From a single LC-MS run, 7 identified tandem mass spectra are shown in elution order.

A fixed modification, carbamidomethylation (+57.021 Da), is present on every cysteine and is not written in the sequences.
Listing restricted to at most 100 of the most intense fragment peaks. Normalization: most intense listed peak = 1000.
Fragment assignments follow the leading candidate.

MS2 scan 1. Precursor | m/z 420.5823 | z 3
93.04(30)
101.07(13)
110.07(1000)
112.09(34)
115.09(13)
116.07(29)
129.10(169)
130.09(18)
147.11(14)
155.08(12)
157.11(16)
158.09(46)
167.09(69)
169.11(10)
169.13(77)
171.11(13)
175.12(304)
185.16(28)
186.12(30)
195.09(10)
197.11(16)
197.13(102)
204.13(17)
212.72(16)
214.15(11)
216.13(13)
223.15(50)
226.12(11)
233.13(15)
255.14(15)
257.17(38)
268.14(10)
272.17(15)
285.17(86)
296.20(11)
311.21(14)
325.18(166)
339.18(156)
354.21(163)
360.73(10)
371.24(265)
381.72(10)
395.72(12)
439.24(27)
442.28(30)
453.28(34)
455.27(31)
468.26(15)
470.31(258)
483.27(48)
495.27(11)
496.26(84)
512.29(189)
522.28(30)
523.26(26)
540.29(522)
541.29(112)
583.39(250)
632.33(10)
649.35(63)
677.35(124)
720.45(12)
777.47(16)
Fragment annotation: 175.12 is y1 +R, 583.39 is y5, 720.45 is y6 +H, 360.73 is y6 2+, 777.47 is y7 +G, 285.17 is b3 +RGA, 483.27 is b5 +PT, 540.29 is b6 +G, 677.35 is b7 +H, 339.18 is b7 2+, 157.11 is y1-H2O, 158.09 is y1-NH3, 268.14 is b3-NH3, 233.13 is b5-H2O 2+, 522.28 is b6-H2O, 523.26 is b6-NH3, 455.27 is a5, 512.29 is a6, 649.35 is a7, 167.09 is GH-CO internal, 169.13 is VP-CO internal, 195.09 is GH internal, 197.13 is VP internal, 226.12 is GAP internal, 296.20 is VVP internal, 110.07 is imm H, 112.09 is imm R-NH3
Leading candidate: RGAPTGHVVPIR, fairly high, 90%
Share of listed intensity explained: 65%; Bond coverage: 5 of 11; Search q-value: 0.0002; Order taken from the database: R1-A3, P4-T5, V8-I11

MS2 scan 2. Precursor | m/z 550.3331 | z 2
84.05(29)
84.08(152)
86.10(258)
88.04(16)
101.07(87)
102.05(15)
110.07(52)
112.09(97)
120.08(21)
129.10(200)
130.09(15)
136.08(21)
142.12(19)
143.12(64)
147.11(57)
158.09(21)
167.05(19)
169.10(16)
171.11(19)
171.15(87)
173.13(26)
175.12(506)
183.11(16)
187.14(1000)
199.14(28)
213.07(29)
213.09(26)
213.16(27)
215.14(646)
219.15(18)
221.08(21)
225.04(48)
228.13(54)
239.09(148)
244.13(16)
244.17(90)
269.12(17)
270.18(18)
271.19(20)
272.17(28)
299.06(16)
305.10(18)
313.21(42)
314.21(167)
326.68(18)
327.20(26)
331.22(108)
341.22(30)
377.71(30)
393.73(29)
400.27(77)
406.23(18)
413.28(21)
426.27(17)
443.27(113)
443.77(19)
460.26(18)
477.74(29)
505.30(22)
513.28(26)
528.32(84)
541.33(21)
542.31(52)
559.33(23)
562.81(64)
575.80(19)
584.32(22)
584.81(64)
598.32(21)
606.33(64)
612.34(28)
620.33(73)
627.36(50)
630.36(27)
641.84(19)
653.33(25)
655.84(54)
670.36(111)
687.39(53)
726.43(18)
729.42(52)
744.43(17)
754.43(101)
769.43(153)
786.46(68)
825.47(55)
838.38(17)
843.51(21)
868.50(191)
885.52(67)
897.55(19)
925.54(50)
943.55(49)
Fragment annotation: 175.12 is y1 +R, 331.22 is y2 +R, 460.26 is y3 +E, 559.33 is y4 +V, 687.39 is y5 +Q, 786.46 is y6 +V, 393.73 is y6 2+, 885.52 is y7 +V, 443.27 is y7 2+, 215.14 is b2 +TI, 314.21 is b3 +V, 413.28 is b4 +V, 541.33 is b5 +Q, 769.43 is b7 +VE, 925.54 is b8 +R, 158.09 is y1-NH3, 313.21 is y2-H2O, 542.31 is y4-NH3, 670.36 is y5-NH3, 868.50 is y7-NH3, 187.14 is a2, 897.55 is a8, 171.15 is VV-CO internal, 199.14 is VV internal, 213.16 is IV internal, 228.13 is VQ internal, 327.20 is VVQ internal, 426.27 is VVQV internal, 84.05 is imm E-H2O, 86.10 is imm L/I, 101.07 is imm Q, 102.05 is imm E, 112.09 is imm R-NH3
Leading candidate: TIVVQVERR, high, 99%
Share of listed intensity explained: 63%; Bond coverage: 7 of 8; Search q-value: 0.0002; Order taken from the database: T1-I2

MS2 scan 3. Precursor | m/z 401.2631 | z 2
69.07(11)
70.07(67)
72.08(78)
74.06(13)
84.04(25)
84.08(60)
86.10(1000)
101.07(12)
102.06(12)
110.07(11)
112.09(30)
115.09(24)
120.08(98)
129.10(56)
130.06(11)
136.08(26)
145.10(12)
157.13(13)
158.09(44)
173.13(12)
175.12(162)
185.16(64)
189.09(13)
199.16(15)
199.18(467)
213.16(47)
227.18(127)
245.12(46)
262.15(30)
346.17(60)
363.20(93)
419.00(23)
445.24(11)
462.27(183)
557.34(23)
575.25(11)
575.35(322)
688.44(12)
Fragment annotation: 175.12 is y1 +R, 262.15 is y2 +S, 363.20 is y3 +T, 462.27 is y4 +V, 575.35 is y5 +I, 688.44 is y6 +I, 227.18 is b2 +LI, 158.09 is y1-NH3, 245.12 is y2-NH3, 346.17 is y3-NH3, 445.24 is y4-NH3, 557.34 is y5-H2O, 199.18 is a2, 185.16 is IV-CO internal, 189.09 is TS internal, 213.16 is IV internal, 72.08 is imm V, 74.06 is imm T, 86.10 is imm L/I, 112.09 is imm R-NH3
Leading candidate: LIIVTSR, high, 99%
Share of listed intensity explained: 85%; Bond coverage: 6 of 6; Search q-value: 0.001; Order taken from the database: none

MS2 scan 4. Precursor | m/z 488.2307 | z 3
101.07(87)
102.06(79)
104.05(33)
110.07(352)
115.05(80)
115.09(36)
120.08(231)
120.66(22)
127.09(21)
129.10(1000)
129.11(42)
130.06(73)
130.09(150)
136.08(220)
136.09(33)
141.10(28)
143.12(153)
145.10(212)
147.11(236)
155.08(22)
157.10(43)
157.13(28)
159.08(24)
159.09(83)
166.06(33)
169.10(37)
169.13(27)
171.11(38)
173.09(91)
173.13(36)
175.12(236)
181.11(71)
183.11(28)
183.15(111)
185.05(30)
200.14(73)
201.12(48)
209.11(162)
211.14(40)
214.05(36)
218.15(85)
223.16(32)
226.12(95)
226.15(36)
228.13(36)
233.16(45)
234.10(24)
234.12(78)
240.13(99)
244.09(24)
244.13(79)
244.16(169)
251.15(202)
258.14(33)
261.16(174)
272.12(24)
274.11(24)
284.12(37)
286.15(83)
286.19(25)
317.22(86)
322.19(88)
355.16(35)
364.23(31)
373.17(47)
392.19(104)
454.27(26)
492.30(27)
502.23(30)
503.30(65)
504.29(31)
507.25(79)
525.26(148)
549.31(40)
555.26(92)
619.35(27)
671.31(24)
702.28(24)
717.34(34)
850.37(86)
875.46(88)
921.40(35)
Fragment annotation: 147.11 is y1 +K, 261.16 is y2 +N, 392.19 is y3 +M, 555.26 is y4 +Y, 115.05 is b2 +GG, 228.13 is b3 +L, 549.31 is b6 +LHA, 129.10 is y1-H2O, 130.09 is y1-NH3, 244.13 is y2-NH3, 850.37 is y7-CH4SO, 200.14 is a3, 284.12 is APD internal, 322.19 is LHA internal, 364.23 is LLH internal, 104.05 is imm M, 110.07 is imm H, 136.08 is imm Y
Leading candidate: GGLLHAPDM(+15.99)YMNK, high, 99%
Share of listed intensity explained: 41%; Bond coverage: 7 of 12; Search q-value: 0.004; Order taken from the database: L4-A6, P7-M9

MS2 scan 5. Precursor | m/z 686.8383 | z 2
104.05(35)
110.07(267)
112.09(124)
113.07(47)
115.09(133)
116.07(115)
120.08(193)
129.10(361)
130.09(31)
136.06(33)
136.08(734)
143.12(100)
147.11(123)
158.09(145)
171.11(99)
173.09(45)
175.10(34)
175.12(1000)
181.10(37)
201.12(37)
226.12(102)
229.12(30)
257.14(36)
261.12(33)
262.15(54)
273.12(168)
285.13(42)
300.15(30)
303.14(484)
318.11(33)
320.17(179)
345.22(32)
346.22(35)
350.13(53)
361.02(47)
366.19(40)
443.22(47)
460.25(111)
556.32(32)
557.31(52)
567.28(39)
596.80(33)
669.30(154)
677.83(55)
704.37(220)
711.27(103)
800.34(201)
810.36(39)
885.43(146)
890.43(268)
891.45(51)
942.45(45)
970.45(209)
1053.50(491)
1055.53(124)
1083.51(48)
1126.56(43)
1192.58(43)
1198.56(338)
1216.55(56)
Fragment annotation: 175.12 is y1 +R, 460.25 is y4 +GLD, 704.37 is y6 +MI, 890.43 is y8 +GE, 1053.50 is y9 +Y, 320.17 is b2 +YR, 669.30 is b5 +YGE, 800.34 is b6 +M, 970.45 is b8 +IG, 1083.51 is b9 +L, 1198.56 is b10 +D, 158.09 is y1-NH3, 273.12 is y2-NH3, 443.22 is y4-NH3, 556.32 is y5-NH3, 1192.58 is y10-NH3, 596.80 is y10-NH3 2+, 303.14 is b2-NH3, 1055.53 is a9, 677.83 is parent-H2O 2+, 143.12 is IG-CO internal, 171.11 is IG internal, 201.12 is LD-CO internal, 229.12 is LD internal, 318.11 is GEM internal, 350.13 is YGE internal, 104.05 is imm M, 112.09 is imm R-NH3, 136.08 is imm Y
Leading candidate: YRYGEMIGLDR, high, 99%
Share of listed intensity explained: 70%; Bond coverage: 8 of 10; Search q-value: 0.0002; Order taken from the database: Y1-R2, G4-E5

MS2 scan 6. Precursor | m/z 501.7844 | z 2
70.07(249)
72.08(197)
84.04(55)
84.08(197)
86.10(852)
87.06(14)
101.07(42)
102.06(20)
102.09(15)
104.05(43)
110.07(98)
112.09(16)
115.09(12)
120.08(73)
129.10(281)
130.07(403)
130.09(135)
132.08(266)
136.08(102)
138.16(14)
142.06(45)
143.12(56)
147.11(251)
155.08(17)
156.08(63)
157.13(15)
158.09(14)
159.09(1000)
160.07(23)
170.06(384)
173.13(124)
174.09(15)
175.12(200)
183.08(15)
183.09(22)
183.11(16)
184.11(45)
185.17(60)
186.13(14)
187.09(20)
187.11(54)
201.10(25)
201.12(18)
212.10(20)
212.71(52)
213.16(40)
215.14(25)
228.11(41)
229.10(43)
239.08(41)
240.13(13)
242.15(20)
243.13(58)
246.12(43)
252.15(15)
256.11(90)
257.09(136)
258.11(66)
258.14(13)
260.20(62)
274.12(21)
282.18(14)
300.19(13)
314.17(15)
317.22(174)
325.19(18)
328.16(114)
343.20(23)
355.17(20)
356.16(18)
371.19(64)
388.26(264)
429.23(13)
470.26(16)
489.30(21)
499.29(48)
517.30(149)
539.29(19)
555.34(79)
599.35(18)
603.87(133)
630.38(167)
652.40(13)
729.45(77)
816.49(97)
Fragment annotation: 147.11 is y1 +K, 260.20 is y2 +L, 317.22 is y3 +G, 388.26 is y4 +A, 517.30 is y5 +E, 630.38 is y6 +I, 729.45 is y7 +V, 816.49 is y8 +S, 274.12 is b2 +WS, 129.10 is y1-H2O, 130.09 is y1-NH3, 300.19 is y3-NH3, 499.29 is y5-H2O, 256.11 is b2-H2O, 355.17 is b3-H2O, 246.12 is a2, 185.17 is VI-CO internal, 187.11 is SV internal, 213.16 is VI internal, 215.14 is IE-CO internal, 242.15 is AGL internal, 243.13 is IE internal, 258.11 is EAG internal, 314.17 is IEA internal, 371.19 is IEAG internal, 429.23 is SVIE internal, 72.08 is imm V, 84.04 is imm E-H2O, 84.08 is imm K-NH3, 86.10 is imm L/I, 102.06 is imm E, 159.09 is imm W
Leading candidate: WSVIEAGLK, high, 99%
Share of listed intensity explained: 58%; Bond coverage: 8 of 8; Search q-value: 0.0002; Order taken from the database: none

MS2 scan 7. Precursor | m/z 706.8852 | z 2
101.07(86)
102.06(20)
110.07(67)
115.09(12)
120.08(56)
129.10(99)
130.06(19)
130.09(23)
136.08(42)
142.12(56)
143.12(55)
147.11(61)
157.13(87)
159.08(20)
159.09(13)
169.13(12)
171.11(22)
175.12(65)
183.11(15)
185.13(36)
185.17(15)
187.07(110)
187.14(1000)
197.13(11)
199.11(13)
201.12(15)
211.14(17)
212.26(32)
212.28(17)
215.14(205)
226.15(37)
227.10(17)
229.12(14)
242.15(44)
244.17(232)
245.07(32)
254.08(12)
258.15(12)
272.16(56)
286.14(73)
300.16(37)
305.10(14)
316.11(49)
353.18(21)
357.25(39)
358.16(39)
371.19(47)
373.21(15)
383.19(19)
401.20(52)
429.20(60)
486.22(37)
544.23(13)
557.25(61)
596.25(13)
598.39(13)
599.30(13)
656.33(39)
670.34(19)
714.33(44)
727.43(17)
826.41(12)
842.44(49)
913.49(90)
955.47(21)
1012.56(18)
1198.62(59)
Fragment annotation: 147.11 is y1 +K, 244.17 is y2 +P, 357.25 is y3 +I, 598.39 is y5 +LQ, 727.43 is y6 +E, 913.49 is y8 +AD, 1012.56 is y9 +V, 1198.62 is y11 +GE, 215.14 is b2 +TI, 272.16 is b3 +G, 401.20 is b4 +E, 129.10 is y1-H2O, 130.09 is y1-NH3, 226.15 is y2-H2O, 197.13 is b2-H2O, 383.19 is b4-H2O, 187.14 is a2, 373.21 is a4, 143.12 is IG-CO internal, 159.08 is GE-CO internal, 171.11 is IG internal, 187.07 is GE internal, 201.12 is EV-CO internal, 211.14 is IP internal, 229.12 is EV internal, 242.15 is LQ internal, 245.07 is DE internal, 286.14 is GEV internal, 300.16 is IGE internal, 316.11 is ADE internal, 353.18 is ELQ-H2O internal, 358.16 is DEL internal, 371.19 is ELQ internal, 429.20 is ADEL internal, 486.22 is DELQ internal, 101.07 is imm Q, 102.06 is imm E
Leading candidate: TIGEVADELQIPK, high, 99%
Share of listed intensity explained: 76%; Bond coverage: 9 of 12; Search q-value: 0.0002; Order taken from the database: T1-I2, A6-D7, L9-Q10

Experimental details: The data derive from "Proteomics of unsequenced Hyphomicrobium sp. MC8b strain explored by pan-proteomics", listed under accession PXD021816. Source organism: Hyphomicrobium sp. MC8b. Sample details: strain: MC8b; material: cells; medium: mineral minimal medium; time: exponential phase; genome: PRJEB40967. Peptides were produced with trypsin as the protease. Spectra from Q Exactive HF.